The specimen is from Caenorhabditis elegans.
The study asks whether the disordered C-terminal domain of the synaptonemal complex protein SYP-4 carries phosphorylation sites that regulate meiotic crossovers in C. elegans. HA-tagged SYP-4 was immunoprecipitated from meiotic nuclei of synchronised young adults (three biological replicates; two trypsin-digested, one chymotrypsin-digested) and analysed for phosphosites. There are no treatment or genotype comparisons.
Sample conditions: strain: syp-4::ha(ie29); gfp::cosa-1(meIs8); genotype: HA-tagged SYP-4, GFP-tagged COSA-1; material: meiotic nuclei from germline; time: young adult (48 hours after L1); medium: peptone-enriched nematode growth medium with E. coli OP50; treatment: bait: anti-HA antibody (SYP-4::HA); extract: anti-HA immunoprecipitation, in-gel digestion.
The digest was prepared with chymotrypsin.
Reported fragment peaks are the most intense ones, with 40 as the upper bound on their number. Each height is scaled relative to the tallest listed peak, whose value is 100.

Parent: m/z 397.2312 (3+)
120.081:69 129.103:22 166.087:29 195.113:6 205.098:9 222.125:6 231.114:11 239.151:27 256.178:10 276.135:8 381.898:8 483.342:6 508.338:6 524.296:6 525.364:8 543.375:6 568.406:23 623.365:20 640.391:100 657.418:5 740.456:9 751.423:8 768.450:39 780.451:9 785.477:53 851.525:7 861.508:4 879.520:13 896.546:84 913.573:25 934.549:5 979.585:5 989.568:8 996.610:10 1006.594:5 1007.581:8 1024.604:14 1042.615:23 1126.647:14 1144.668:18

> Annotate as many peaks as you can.
b2-17^2 (120.081) | y1 (166.087) | b2-17 (239.151) | b2 (256.178) | y2-18 (276.135) | b4-17 (508.338) | b4 (525.364) | b5-17 (623.365) | b5 (640.391) | a6 (740.456) | b6-17 (751.423) | b6 (768.450) | b7-17 (879.520) | b7 (896.546) | a8 (996.610) | b8-18 (1006.594) | b8-17 (1007.581) | b8 (1024.604)

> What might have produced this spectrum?
VRIRDQKQF, probability 0.99

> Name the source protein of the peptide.
Ig-like domain-containing protein (zig-11, Q9BPN5), residues 79 to 87.

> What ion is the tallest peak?
m/z 640.391 is assigned as b5, that is, the first 5 residues (VRIRD), charge 1+.

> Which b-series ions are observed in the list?
b2, b4, b5, b6, b7 and b8.